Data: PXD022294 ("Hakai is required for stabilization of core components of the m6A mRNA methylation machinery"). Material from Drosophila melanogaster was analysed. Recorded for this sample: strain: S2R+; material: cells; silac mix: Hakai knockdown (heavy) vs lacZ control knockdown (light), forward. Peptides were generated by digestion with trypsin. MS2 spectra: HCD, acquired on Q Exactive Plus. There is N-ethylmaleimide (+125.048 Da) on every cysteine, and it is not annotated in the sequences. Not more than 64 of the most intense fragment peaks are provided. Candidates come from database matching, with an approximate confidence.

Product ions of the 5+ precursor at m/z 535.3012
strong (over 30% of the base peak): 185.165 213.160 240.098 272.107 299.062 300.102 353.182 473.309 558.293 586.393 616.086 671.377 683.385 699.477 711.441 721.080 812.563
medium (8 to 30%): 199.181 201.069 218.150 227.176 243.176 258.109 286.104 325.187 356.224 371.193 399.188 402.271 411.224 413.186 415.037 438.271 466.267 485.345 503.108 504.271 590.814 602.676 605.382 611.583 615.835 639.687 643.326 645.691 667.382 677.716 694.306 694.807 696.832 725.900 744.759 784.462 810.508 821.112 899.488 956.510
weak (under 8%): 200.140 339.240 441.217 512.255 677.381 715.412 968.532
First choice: VICAILETHQTETGIKVPEPLKK, confident, 99%
Mods: only the fixed ones; Precursor error: +2.9 ppm; Matched intensity: 32%; Backbone bonds with an ion: 11 of 22; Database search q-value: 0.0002; From protein: serine--tRNA ligase (SerRS, Q9VQL1); Neutral mass: 2671.470 Da; Order not shown by the fragments: V1-I2, T8-H9, Q10-E12, T13-K16, P18-E19, P20-K23
Peak labels: 185.165 a2 | 213.160 b2 | 243.176 y4++ | 339.240 internal PLK | 356.224 y6++ | 413.186 internal ICA | 441.217 b3 | 485.345 y4 | 512.255 b4 | 602.676 y16+++ | 605.382 y11++ | 645.691 y17+++ | 683.385 y18+++ | 711.441 y6 | 721.080 y19+++ | 744.759 y20+++ | 784.462 y14++ | 810.508 y7
Apparently also in the isolation window: EQLLIAAIAK/2 at m/z 535.34, with 218.150 y2 | 258.109 b2 | 371.193 b3 | 402.271 y4 | 473.309 y5 | 586.393 y6 | 699.477 y7 | 812.563 y8